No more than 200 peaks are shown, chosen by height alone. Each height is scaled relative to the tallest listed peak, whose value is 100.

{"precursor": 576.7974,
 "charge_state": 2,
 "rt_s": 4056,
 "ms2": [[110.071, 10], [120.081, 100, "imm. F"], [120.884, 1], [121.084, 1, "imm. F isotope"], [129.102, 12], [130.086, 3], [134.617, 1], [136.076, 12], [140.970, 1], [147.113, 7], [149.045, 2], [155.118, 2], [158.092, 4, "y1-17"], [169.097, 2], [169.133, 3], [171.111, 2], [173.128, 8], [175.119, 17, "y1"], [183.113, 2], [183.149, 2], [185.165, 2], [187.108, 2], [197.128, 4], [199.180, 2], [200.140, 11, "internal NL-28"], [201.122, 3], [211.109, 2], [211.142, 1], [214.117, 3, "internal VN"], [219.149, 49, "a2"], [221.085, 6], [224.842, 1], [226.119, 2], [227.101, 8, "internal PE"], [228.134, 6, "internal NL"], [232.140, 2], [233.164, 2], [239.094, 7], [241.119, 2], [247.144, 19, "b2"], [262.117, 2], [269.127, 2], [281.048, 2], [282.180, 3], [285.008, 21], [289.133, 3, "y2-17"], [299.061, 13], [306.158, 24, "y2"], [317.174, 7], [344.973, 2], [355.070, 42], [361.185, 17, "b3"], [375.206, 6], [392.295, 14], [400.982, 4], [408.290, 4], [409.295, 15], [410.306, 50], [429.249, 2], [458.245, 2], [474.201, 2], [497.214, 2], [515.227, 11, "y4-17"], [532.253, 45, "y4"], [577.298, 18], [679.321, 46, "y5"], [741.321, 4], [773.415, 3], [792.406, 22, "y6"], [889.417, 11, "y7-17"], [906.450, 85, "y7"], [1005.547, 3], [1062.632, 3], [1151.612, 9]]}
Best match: FVNLFPEMR, 99%
Chemical formula: C54H81N13O13S | Calculated monoisotopic mass: 1151.5798 Da | Precursor mass error: +0.4 ppm | Matched intensity: 58% | Bond coverage: 6 of 8 | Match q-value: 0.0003 | Organism: Apis mellifera | Order not shown by the fragments: F1-V2, P6-E7

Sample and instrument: This sample is of Apis mellifera origin. Proteins were digested with trypsin. MS instrument: Q Exactive.